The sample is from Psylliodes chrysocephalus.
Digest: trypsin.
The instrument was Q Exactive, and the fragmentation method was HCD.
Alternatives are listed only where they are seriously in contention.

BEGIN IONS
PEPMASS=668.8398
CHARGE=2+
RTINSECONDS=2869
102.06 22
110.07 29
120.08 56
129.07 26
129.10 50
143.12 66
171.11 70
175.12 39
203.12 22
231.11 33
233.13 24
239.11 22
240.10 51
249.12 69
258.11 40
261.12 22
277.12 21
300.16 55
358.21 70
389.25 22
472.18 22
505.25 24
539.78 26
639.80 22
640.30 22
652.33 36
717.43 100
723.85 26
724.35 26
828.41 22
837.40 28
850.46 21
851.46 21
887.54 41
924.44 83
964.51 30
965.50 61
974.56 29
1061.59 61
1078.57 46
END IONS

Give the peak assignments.
y1 +R	175.12
y4 +AC[+57.0215]V	505.25
y5 +F	652.33
y7 +NA	837.40
y8 +S	924.44
b2 +GI	171.11
b3 +E	300.16
a2	143.12
imm(E)	102.06
imm(F)	120.08

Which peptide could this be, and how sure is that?
GIEISNAFAC[+57.0215]VR (confidence 99%)

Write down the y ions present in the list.
y1, y4, y5, y7 and y8.

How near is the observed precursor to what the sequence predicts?
The calculated m/z equals 668.8375; accordingly, the error equals +3.4 ppm.

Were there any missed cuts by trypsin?
The peptide contains none.

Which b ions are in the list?
b2 and b3.